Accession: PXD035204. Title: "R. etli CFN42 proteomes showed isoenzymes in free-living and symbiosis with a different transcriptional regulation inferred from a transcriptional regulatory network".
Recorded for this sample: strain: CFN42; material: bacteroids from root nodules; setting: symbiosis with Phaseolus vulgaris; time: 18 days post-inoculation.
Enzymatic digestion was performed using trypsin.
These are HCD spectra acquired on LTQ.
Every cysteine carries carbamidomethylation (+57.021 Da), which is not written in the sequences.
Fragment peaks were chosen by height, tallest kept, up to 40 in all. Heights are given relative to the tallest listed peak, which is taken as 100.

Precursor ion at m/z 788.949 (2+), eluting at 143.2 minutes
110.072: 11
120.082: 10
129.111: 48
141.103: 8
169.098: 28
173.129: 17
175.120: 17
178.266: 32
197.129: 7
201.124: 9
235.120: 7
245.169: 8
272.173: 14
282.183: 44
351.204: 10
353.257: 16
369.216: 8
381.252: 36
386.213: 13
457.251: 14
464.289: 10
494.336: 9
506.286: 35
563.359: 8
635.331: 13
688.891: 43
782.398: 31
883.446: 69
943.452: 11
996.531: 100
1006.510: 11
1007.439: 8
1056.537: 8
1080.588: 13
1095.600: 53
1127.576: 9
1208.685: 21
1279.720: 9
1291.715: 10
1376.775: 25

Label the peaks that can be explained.
996.531 (y8); 883.446 (y7); 1095.600 (y9); 282.183 (internal IPA); 688.891 (y12++); 381.252 (internal PALV); 506.286 (y4); 782.398 (y6); 169.098 (internal PA); 1376.775 (y12); 1208.685 (y10); 173.129 (a2); 175.120 (y1); 272.173 (y2); 635.331 (y5); 110.072 (imm H); 120.082 (imm F); 351.204 (b4-H2O); 464.289 (b5-H2O); 494.336 (internal PALVL); 1279.720 (y11); 201.124 (b2); 563.359 (b6-H2O); 141.103 (internal PA-CO); 369.216 (b4); 235.120 (internal PH)

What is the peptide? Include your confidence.
SIPALVLTFEPHPR
Assignment confidence: high